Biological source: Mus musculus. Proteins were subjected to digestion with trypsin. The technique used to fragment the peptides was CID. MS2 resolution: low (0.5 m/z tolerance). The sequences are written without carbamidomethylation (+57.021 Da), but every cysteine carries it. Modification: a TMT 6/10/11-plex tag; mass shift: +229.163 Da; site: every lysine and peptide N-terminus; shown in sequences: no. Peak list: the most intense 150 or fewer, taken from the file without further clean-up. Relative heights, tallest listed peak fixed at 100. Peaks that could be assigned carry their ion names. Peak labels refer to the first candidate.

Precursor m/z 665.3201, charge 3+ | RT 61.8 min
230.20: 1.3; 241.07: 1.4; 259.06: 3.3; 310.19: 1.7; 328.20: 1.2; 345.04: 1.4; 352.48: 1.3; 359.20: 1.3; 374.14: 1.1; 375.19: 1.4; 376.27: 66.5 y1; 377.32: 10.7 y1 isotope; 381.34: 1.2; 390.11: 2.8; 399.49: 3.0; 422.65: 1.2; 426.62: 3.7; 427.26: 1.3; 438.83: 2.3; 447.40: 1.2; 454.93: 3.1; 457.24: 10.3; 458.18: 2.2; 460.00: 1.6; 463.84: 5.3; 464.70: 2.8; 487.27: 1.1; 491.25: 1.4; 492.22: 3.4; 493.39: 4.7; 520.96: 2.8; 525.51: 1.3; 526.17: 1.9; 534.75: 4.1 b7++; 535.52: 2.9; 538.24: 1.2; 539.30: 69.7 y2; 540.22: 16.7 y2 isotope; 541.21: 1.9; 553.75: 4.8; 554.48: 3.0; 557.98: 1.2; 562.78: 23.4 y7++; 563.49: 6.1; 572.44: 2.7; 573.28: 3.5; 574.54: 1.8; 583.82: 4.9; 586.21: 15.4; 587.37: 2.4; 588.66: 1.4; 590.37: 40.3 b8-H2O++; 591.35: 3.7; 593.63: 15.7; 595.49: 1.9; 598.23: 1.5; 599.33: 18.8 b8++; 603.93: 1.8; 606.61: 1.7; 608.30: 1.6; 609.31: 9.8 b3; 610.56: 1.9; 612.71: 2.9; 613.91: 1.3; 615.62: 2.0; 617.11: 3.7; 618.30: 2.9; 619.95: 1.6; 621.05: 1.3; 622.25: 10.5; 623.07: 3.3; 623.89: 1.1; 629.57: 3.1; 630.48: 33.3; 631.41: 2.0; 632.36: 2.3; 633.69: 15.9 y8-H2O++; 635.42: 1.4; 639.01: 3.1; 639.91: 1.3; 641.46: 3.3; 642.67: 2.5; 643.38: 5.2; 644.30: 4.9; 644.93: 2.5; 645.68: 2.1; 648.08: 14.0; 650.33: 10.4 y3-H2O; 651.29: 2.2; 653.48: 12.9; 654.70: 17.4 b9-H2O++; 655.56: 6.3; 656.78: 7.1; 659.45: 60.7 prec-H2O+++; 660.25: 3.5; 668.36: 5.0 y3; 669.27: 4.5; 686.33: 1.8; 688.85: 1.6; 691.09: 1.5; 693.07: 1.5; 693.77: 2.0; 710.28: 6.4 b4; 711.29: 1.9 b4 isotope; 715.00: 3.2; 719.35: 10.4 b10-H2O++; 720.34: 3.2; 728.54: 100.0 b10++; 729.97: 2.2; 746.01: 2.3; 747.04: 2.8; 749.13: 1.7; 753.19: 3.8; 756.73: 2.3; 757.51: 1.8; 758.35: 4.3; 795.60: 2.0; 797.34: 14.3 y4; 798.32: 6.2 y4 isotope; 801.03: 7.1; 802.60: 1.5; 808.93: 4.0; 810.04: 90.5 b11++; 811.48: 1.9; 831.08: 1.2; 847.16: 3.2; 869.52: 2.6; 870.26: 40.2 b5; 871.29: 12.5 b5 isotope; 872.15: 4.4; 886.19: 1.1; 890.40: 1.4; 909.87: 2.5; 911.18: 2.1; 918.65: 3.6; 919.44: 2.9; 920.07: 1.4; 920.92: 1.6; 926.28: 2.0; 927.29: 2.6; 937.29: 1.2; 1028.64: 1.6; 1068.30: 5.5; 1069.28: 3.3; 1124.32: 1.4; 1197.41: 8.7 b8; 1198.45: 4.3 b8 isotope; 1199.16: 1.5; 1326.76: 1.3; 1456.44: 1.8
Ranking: {"DTYTCPTEEEYK": "confident, 99%"}
Mods: only the fixed ones
Molecular formula: C81[13C]8H134N16[15N]2O31S
Precursor mass error: -0.4 ppm
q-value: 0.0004
Protein's organism: Mus musculus
Precursor neutral mass: 1992.938 Da
Residues whose order the peaks leave open: D1-Y3, P6-T7